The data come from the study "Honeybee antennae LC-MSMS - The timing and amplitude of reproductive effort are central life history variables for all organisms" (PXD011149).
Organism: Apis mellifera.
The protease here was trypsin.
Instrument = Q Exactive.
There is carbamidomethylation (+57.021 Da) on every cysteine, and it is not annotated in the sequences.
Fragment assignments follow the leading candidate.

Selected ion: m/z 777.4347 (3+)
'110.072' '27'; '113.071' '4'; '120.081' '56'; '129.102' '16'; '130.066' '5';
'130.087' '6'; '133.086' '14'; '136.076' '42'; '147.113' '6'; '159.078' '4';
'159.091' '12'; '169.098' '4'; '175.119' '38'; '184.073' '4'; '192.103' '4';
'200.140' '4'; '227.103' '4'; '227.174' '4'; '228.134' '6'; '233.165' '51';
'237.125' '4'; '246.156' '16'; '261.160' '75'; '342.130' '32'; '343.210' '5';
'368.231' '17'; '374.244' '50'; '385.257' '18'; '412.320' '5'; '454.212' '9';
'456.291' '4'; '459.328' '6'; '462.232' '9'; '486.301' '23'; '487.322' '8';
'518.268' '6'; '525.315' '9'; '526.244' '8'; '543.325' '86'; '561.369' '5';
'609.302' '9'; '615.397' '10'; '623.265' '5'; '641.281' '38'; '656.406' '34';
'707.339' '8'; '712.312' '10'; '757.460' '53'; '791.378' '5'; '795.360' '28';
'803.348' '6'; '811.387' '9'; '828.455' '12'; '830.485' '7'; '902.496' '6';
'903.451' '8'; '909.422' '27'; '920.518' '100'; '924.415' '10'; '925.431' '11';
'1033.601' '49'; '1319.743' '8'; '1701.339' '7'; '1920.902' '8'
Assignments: y1 +R at 175.119; y3 +PI at 385.257; y4 +T at 486.301; y5 +G at 543.325; y6 +L at 656.406; y7 +T at 757.460; y8 +Y at 920.518; y9 +I at 1033.601; b2 +FI at 261.160; b3 +L at 374.244; b4 +L at 487.322; b7 +PED at 828.455; y3-NH3 at 368.231; y5-H2O at 525.315; y8-H2O at 902.496; a2 at 233.165; internal GT at 159.078; internal PE at 227.103; internal IL at 227.174; internal PED at 342.130; internal PEDIAD at 641.281; immonium F at 120.081; immonium Y at 136.076
Suggested sequence: FILLPEDIADAVIYTLGTPIR
Confidence: 90%
Mods: none
Molecular formula: C110H176N24O31
Calculated mass: 2329.2933 Da
Protein: Farnesol dehydrogenase (LOC412458, A0A7M7MPK3)
Taxon: Apis mellifera
Order not shown by the fragments: F1-I2, P5-D7, I8-V12, P19-I20